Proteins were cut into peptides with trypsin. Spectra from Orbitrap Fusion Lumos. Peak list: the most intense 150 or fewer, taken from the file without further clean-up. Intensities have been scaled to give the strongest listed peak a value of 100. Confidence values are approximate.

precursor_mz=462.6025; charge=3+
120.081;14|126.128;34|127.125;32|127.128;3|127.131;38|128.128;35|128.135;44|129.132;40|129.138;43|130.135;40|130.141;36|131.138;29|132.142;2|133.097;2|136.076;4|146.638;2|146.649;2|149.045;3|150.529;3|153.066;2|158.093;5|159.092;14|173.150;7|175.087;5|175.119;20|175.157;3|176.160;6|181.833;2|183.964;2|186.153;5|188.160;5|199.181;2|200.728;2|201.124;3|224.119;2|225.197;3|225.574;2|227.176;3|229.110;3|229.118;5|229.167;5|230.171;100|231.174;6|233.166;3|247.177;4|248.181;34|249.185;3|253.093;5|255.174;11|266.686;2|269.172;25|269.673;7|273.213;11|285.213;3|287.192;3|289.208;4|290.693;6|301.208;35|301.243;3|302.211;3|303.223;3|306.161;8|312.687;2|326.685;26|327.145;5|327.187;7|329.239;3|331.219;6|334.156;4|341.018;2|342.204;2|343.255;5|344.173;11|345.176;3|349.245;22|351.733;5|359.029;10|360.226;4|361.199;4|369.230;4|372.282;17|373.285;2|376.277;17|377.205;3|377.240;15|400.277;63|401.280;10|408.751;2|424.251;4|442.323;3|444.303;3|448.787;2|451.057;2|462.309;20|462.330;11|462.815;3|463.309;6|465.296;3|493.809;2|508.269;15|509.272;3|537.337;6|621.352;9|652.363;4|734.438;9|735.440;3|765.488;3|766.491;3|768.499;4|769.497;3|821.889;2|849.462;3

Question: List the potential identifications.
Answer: (tmt)-AVHDLIFWR
P(correct): 99%

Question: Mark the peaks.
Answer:
120.081	imm F
126.128	reporter ion
127.125	reporter ion
127.128	reporter ion
127.131	reporter ion
128.128	reporter ion
128.135	reporter ion
129.132	reporter ion
129.138	reporter ion
130.135	reporter ion
130.141	reporter ion
131.138	reporter ion
132.142	reporter ion isotope
158.093	y1-NH3
159.092	imm W
175.119	y1
199.181	int LI-CO
201.124	int DL-CO
227.176	int LI
229.118	int DL
230.171	whole tag
231.174	whole tag isotope
253.093	int HD
269.172	b3++
269.673	b3++ isotope
273.213	a1
301.208	b1
302.211	b1 isotope
306.161	int FW-CO
326.685	b4++
327.187	b4++ isotope
334.156	int FW
342.204	int DLI
344.173	y2-NH3
345.176	y2-NH3 isotope
361.199	y2
372.282	a2
373.285	a2 isotope
400.277	b2
401.280	b2 isotope
508.269	y3
509.272	y3 isotope
537.337	b3
621.352	y4
652.363	b4
734.438	y5
735.440	y5 isotope
849.462	y6

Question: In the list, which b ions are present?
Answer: b1, b2, b3 and b4.

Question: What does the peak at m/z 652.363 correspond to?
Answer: The annotation at m/z 652.363 is b4, which stands for the first 4 residues (AVHD), charge 1+.

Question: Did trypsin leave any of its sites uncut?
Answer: The peptide contains none.